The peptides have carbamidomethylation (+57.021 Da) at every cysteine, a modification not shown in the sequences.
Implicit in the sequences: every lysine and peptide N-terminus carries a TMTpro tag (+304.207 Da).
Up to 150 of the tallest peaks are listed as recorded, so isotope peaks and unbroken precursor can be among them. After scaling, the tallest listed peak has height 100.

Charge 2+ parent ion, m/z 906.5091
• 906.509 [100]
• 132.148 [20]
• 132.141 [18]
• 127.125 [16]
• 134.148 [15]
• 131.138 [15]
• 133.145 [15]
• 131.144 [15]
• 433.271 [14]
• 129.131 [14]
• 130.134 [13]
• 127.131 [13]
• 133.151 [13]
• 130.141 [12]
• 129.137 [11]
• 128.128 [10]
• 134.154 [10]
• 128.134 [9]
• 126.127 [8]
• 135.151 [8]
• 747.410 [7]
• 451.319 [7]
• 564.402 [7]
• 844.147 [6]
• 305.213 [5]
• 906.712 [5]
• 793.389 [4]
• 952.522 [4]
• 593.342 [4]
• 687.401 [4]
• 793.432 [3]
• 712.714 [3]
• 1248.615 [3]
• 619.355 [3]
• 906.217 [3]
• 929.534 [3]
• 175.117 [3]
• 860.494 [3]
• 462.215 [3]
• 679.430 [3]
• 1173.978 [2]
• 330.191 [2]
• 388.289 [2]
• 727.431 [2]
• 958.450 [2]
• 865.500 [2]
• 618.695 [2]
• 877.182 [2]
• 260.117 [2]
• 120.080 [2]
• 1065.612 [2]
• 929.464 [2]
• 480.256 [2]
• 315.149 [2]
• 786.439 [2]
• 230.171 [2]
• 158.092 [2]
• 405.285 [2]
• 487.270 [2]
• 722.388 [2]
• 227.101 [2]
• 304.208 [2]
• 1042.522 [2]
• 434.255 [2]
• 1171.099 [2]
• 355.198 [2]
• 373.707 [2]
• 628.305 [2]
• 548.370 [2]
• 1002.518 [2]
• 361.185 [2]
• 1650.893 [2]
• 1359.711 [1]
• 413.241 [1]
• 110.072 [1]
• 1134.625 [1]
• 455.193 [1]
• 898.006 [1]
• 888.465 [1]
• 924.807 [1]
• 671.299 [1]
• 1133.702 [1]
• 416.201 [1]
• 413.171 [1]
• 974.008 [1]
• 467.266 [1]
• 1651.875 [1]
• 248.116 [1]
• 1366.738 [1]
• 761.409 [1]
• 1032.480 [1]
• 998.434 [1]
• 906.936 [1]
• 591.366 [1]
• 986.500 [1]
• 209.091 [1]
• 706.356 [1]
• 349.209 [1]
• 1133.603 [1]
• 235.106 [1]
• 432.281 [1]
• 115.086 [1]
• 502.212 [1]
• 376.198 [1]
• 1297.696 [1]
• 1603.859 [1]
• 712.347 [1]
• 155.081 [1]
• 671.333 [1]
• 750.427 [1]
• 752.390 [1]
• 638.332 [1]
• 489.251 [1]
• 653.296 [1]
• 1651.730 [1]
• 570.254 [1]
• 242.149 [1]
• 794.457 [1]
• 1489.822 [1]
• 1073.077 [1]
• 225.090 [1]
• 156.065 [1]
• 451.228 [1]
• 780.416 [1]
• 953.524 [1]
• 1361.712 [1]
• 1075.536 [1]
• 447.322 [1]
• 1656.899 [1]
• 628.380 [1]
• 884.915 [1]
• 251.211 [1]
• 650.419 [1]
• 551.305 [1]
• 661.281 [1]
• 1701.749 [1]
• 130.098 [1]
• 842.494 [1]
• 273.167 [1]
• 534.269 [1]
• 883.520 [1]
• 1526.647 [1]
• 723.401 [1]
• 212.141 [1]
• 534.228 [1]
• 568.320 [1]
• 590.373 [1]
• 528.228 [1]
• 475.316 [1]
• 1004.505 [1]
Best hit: QWQLSADDLK
Confidence in the match: confident
Elemental formula: C69[13C]14H132N16[15N]4O24
Share of listed intensity explained: 70%
Backbone bonds with an ion: 9 of 9
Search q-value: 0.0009
Measured neutral mass: 1811.004 Da
Termini: one end was not made by the enzyme
Peaks accounted for: y1 at 451.319, y2 at 564.402, y3 at 679.430, y4 at 794.457, y5 at 865.500, y6 at 952.522, y7 at 1065.612, b1 at 433.271, b2 at 619.355, b3 at 747.410, b4 at 860.494, b7 at 1133.603, b8 at 1248.615, b9 at 1361.712, b4-H2O at 842.494, precursor-NH3^2 at 898.006, precursor^2 at 906.509, tag ion at 305.213, tag reporter at 126.127, tag reporter at 127.125, tag reporter at 127.131, tag reporter at 128.128, tag reporter at 128.134, tag reporter at 129.131, tag reporter at 129.137, tag reporter at 130.134, tag reporter at 130.141, tag reporter at 131.138, tag reporter at 131.144, tag reporter at 132.141, tag reporter at 132.148, tag reporter at 133.145, tag reporter at 133.151, tag reporter at 134.148, tag reporter at 134.154, tag reporter at 135.151, y6 13C at 953.524

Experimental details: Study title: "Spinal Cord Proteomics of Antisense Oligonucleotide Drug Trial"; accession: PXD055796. Organism(s): Homo sapiens. The sample: run type: fraction series; material: spinal cord tissue; extract: high-pH reversed-phase peptide fraction; fraction: 87. Proteolysis was carried out with trypsin. Acquired on Orbitrap Astral with HCD.